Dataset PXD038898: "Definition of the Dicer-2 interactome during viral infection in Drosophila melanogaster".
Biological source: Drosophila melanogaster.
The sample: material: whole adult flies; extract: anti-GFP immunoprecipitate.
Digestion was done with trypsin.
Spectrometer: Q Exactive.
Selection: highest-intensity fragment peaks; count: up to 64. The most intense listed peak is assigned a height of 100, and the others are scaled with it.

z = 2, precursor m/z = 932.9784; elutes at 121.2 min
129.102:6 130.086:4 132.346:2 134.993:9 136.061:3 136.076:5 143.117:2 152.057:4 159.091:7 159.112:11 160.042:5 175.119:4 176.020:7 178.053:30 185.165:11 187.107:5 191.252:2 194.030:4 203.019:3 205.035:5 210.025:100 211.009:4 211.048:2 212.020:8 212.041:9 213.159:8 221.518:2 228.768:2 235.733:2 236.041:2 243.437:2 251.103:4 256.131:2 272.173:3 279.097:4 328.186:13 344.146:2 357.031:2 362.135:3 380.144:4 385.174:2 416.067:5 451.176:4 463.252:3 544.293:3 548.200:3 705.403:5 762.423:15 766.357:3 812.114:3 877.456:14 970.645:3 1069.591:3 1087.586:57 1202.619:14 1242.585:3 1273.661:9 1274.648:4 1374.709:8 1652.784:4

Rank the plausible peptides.
IVDYTADPIN[+0.9840]GFNAVVR [0.99]

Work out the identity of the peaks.
136.076 = Imm-Y; 175.119 = y1+; 185.165 = a2+; 213.159 = b2+; 328.186 = b3+; 362.135 = int(DYT-H2O); 380.144 = int(DYT); 385.174 = int(TADP); 544.293 = y10++; 705.403 = y6+; 762.423 = y7+; 877.456 = y8+; 1087.586 = y10+; 1202.619 = y11+; 1273.661 = y12+; 1374.709 = y13+; 1652.784 = y15+

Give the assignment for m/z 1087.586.
The identity of the m/z 1087.586 peak is y10+: the last 10 residues (PINGFNAVVR), charge 1+.

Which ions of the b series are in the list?
b2 and b3.